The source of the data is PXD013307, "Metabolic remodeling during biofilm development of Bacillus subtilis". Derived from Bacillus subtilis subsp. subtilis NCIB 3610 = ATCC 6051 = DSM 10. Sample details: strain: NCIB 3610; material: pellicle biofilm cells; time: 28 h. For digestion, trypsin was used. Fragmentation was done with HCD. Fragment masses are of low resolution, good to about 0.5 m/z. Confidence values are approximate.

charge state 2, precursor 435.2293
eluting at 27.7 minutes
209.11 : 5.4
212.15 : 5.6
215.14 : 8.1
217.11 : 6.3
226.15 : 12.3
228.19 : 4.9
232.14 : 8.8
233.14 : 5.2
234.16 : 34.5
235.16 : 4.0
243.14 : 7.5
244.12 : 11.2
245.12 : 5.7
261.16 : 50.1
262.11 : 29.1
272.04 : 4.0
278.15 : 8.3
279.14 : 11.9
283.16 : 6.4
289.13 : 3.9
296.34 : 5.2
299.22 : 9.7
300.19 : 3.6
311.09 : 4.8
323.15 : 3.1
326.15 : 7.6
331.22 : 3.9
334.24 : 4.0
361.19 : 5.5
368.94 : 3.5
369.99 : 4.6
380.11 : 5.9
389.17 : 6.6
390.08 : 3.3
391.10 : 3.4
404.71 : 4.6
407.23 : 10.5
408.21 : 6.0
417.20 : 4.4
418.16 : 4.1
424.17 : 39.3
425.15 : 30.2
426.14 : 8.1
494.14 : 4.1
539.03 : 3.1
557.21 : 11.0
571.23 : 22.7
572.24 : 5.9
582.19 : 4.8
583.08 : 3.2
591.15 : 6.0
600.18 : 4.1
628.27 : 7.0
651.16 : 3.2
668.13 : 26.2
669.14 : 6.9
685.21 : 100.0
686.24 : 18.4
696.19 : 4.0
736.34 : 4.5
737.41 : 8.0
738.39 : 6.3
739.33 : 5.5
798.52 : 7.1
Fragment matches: [(261.16, "y_2 +NK"), (424.17, "y_3 +Y"), (571.23, "y_4 +F"), (685.21, "y_5 +N"), (798.52, "y_6 +I"), (299.22, "b_3 +AIN"), (243.14, "y_2-H2O"), (244.12, "y_2-NH3"), (407.23, "y_3-NH3"), (572.24, "y_4 iso1"), (686.24, "y_5 iso1")]
Peptide call: AINFYNK (confidence 0.99)
Mods: none; Error: -0.3 ppm; Cleavages seen: 5 of 6; Protein's organism: Bacillus subtilis; Precursor neutral mass: 868.444 Da; Order taken from the database: N6-K7